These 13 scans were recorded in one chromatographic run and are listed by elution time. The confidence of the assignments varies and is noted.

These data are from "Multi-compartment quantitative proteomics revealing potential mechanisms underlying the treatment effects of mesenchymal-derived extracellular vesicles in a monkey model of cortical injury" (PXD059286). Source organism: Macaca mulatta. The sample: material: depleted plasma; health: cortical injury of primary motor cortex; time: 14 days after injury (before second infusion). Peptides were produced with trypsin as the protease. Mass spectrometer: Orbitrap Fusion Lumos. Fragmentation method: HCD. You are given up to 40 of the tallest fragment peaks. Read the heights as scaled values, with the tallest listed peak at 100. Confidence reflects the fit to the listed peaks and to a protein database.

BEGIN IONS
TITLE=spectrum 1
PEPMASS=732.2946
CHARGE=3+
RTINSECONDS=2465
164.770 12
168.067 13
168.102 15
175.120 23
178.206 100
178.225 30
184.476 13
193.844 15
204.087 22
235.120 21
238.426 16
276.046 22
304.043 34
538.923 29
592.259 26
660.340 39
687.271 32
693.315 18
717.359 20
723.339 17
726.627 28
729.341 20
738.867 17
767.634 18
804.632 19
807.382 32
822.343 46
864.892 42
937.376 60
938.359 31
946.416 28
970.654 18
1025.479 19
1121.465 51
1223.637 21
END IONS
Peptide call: C(pyrocam)C(cam)YDGVRINHDETC(cam)EQR [90%]
Share of listed intensity explained: 46%
Peak assignments: y1 = 175.12, y4 = 592.26, y6 = 822.34, y7 = 937.38, y11++ = 729.34, y13++ = 807.38, y14++ = 864.89, y15++ = 946.42, b2 = 304.04, b9 = 1121.47, b11++ = 687.27, a2 = 276.05, prec-NH3+++ = 726.63

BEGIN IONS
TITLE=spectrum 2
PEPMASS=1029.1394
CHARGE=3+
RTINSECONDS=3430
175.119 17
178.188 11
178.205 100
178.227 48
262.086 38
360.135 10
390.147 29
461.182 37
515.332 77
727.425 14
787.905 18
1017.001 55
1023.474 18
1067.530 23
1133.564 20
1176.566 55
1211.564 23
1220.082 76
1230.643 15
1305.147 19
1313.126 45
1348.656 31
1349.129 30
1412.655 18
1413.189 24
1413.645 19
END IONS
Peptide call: TC(cam)QAWSSMTPHSHSRTPENYPN(deam)GGLIR [90%]
Formula: C130H197N41O43S2
Share of listed intensity explained: 68%
Peak assignments: y1 = 175.12, y5 = 515.33, y10 = 1133.56, y14++ = 787.91, y18++ = 1017.00, y19++ = 1067.53, y21++ = 1176.57, y22++ = 1220.08, y23++ = 1313.13, y24++ = 1348.66, y25++ = 1412.66, b2 = 262.09, b3 = 390.15, b4 = 461.18, y22-NH3++ = 1211.56, prec-NH3+++ = 1023.47, int C(cam)QA = 360.14

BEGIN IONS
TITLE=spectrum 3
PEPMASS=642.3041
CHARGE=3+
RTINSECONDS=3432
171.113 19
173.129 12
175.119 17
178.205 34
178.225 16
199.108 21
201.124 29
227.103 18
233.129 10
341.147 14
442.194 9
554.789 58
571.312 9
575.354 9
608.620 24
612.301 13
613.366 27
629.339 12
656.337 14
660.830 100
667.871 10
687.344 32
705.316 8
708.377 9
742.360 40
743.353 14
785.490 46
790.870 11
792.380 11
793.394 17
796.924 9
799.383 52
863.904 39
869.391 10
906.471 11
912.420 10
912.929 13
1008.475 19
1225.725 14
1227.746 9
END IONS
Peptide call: TPENYPN(deam)GGLIRNYC(cam)R [98%]
Formula: C82H125N25O27S
Share of listed intensity explained: 51%
Peak assignments: y1 = 175.12, y9++ = 554.79, y10++ = 612.30, y11++ = 660.83, y12++ = 742.36, y13++ = 799.38, y14++ = 863.90, y15+++ = 608.62, b2 = 199.11, b4 = 442.19, y13-NH3++ = 790.87, a2 = 171.11, int PE = 227.10, int PEN = 341.15

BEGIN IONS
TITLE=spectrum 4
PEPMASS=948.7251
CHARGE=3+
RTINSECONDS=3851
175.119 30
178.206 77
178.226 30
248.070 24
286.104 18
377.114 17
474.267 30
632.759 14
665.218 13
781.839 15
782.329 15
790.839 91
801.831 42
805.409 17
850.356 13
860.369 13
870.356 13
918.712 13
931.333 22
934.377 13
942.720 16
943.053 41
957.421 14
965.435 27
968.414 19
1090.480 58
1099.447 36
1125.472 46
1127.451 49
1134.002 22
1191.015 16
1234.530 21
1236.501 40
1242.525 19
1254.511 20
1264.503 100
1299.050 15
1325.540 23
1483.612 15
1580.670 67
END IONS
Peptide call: no confident match

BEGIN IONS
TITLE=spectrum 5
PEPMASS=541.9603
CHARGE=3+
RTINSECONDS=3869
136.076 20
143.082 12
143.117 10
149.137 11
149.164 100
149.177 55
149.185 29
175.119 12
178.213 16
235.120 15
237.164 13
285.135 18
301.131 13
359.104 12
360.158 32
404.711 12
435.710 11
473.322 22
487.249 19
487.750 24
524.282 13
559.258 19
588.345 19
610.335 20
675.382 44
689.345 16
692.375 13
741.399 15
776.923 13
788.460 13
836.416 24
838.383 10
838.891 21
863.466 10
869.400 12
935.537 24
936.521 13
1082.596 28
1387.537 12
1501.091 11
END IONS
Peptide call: AAVYHFFISDGVR(me)K [65%]; else AAVYHFFISDGVRK(me) [20%]; else something else [15%]
Peak assignments for the leading candidate: y4 = 473.32, y4++ = 237.16, y5 = 588.35, y6 = 675.38, y7 = 788.46, y8 = 935.54, y9 = 1082.60, y10++ = 610.34, y12++ = 741.40, y13++ = 776.92, b2 = 143.08, b6 = 689.35, b7 = 836.42, imm Y = 136.08

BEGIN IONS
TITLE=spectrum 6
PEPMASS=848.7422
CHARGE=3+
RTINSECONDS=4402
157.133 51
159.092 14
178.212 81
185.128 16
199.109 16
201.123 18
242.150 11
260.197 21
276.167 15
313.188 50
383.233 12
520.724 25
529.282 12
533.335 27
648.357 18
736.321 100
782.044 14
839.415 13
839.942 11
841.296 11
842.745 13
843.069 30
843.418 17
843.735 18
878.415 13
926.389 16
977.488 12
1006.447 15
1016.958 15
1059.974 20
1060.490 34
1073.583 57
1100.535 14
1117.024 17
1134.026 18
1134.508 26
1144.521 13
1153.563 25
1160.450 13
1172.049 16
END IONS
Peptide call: AIQLSYNPDESSKPNTIDTATLK, carrying a calcium ion in place of two protons (+37.947 Da) at an undetermined site [40%]; else something else [60%]
Peak assignments: y2 = 260.20, y5 = 533.34, y6 = 648.36, y10 = 1073.58, y19++ = 1059.97, b2 = 185.13, b3 = 313.19, b13++ = 736.32, b18++ = 1006.45, b21-NH3++ = 1134.51, a2 = 157.13, prec-H2O+++ = 842.75, prec-NH3+++ = 843.07, int LS = 201.12, int IQ = 242.15

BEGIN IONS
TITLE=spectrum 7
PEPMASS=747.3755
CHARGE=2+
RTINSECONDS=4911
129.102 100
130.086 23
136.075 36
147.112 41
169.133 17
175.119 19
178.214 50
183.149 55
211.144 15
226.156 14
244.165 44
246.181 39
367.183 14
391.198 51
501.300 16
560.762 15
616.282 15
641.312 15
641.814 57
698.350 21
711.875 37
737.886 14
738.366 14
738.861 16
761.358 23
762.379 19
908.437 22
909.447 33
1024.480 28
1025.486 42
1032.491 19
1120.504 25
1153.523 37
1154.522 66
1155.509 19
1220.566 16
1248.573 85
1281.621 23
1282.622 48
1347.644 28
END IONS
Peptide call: VTNGERMPFSEVK [70%]; else something else [30%]
Peak assignments: y1 = 147.11, y2 = 246.18, b9 = 1032.49, b11 = 1248.57, b12 = 1347.64, y1-H2O = 129.10, y1-NH3 = 130.09, b11-NH3++ = 616.28, a11 = 1220.57, prec-H2O++ = 738.37, prec-NH3++ = 738.86

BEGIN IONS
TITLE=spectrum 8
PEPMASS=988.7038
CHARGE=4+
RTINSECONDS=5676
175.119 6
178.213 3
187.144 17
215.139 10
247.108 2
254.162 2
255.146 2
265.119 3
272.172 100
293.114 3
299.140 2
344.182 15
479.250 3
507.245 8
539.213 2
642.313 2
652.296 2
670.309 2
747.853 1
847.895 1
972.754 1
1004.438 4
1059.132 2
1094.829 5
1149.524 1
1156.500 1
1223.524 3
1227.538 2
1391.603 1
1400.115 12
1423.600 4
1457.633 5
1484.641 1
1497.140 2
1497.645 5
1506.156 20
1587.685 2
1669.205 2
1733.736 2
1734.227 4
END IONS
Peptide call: TIEYYPN(deam)GGLTKNYC(cam)RNPDAEIRPWC(cam)YTMDPR [55%]; else TIEYYPNGGLTKN(deam)YC(cam)RNPDAEIRPWC(cam)YTMDPR [10%]; else TIEYYPNGGLTKNYC(cam)RN(deam)PDAEIRPWC(cam)YTMDPR [5%]; else something else [30%]
Peak assignments for the leading candidate: y1 = 175.12, y2 = 272.17, y11++ = 747.85, y13++ = 847.90, y27+++ = 1094.83, b2 = 215.14, b3 = 344.18, b4 = 507.25, b5 = 670.31, b30+++ = 1227.54, y2-H2O = 254.16, y2-NH3 = 255.15, b5-H2O = 652.30, a2 = 187.14, a4 = 479.25, a5 = 642.31, int YT-H2O = 247.11, int YT = 265.12, int EY = 293.11, int YYPN(deam) = 539.21

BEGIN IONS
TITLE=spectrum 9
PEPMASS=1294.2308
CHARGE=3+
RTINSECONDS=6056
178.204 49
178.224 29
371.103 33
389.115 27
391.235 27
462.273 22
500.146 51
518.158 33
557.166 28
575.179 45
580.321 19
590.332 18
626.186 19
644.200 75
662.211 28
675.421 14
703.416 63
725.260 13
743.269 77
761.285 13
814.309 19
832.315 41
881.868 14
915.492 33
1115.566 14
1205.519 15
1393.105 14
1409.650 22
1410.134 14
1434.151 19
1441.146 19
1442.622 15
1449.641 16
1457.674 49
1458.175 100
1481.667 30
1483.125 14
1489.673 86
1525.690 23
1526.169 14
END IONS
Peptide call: C(pyrocam)SGTEGSVAAPPPVAQLPDAETPSEEDC(cam)M(ox)FGNGKGYR [35%]; else something else [65%]
Peak assignments: y5 = 580.32, y10 = 1205.52, y15++ = 881.87, y26++ = 1441.15, y27++ = 1489.67, b4 = 389.12, b5 = 518.16, b6 = 575.18, b7 = 662.21, b8 = 761.29, b9 = 832.32, y27-CH4SO++ = 1457.67, b4-H2O = 371.10, b5-H2O = 500.15, b6-H2O = 557.17, b7-H2O = 644.20, b8-H2O = 743.27, b9-H2O = 814.31, int PPPV = 391.24, int PPPVA = 462.27, int PPPVAQ = 590.33, y27-CH4SO++ 13C = 1458.18

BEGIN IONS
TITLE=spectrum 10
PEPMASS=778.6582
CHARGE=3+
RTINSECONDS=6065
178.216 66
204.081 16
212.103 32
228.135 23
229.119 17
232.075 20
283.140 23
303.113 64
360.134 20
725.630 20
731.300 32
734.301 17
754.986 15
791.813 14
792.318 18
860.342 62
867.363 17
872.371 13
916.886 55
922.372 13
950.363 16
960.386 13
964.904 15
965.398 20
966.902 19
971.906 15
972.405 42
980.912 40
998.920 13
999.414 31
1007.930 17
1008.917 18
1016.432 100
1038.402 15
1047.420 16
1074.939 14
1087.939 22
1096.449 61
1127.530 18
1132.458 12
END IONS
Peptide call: AAC(cam)AQLHDFLQEYGTQGC(cam)QV with a calcium ion in place of two protons (+37.947 Da); the site is not settled [40%]; else something else [60%]
Peak assignments: y14++ = 860.34, y15++ = 916.89, y16++ = 980.91, y17++ = 1016.43, y18++ = 1096.45, y18+++ = 731.30, b3 = 303.11, b10 = 1127.53, b17++ = 964.90, y2-H2O = 228.14, y2-NH3 = 229.12, y16-H2O++ = 971.91, y16-NH3++ = 972.41, y17-NH3++ = 1007.93, y18-NH3++ = 1087.94, int AC(cam)-CO = 204.08, int AC(cam) = 232.08, int C(cam)AQ = 360.13, b17++ 13C = 965.40

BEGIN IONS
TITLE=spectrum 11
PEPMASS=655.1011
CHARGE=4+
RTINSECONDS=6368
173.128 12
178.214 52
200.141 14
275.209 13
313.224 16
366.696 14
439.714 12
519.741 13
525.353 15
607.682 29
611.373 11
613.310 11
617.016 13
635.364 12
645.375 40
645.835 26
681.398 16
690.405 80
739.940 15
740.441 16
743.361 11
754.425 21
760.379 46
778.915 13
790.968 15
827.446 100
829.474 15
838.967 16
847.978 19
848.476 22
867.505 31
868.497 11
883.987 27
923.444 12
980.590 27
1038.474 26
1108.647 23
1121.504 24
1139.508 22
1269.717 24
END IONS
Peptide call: LFHTNFYDTVGTIQLINDHVK(me)K [40%]; else LFHTNFYDTVGTIQLIND(me)HVKK [25%]; else something else [35%]
Peak assignments for the leading candidate: y4 = 525.35, y6 = 754.43, y7 = 867.51, y8 = 980.59, y9 = 1108.65, y10++ = 611.37, y12++ = 690.41, y13++ = 739.94, y15++ = 847.98, b5 = 613.31, b6 = 760.38, b7 = 923.44, b8 = 1038.47, b8++ = 519.74, b9 = 1139.51, y12-H2O++ = 681.40, y15-H2O++ = 838.97, b6-NH3 = 743.36, b9-H2O = 1121.50, y13++ 13C = 740.44, y15++ 13C = 848.48

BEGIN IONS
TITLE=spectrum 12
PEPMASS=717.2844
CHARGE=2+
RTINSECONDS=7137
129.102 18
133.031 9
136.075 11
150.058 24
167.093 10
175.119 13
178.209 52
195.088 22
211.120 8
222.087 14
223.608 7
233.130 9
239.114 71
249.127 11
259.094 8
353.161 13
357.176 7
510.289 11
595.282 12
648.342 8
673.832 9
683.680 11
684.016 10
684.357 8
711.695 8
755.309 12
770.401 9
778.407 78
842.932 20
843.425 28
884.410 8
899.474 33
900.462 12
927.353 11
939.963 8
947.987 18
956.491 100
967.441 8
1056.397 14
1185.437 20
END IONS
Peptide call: SPYEMFGDEEVM [90%]
Formula: C62H88N12O23S2
Share of listed intensity explained: 13%
Peptide ends: one end was not made by the enzyme
Peak assignments: y1 = 150.06, y2 = 249.13, b6 = 755.31, b8 = 927.35, b9 = 1056.40, b10 = 1185.44, imm Y = 136.08

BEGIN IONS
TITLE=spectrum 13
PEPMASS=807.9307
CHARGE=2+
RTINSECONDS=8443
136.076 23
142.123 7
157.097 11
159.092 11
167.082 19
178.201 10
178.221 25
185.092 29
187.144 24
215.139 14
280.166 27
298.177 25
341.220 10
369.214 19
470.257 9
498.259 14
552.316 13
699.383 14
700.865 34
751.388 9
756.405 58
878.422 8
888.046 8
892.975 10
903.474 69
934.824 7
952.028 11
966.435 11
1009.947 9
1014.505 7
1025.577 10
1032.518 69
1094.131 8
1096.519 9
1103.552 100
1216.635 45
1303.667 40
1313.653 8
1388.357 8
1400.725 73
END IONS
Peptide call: ITPSLAEFGFSLYR(me) [85%]; else something else [15%]
Formula: C77H115N17O21
Share of listed intensity explained: 81%
Peak assignments: y4 = 552.32, y5 = 699.38, y6 = 756.41, y7 = 903.47, y8 = 1032.52, y9 = 1103.55, y10 = 1216.64, y11 = 1303.67, y12 = 1400.73, y12++ = 700.87, y13++ = 751.39, b2 = 215.14, y8-H2O = 1014.51, a2 = 187.14, int PS-CO = 157.10, int PS-H2O = 167.08, int PS = 185.09, int PSL-H2O = 280.17, int PSL = 298.18, int PSLA = 369.21, int PSLAE = 498.26, imm Y = 136.08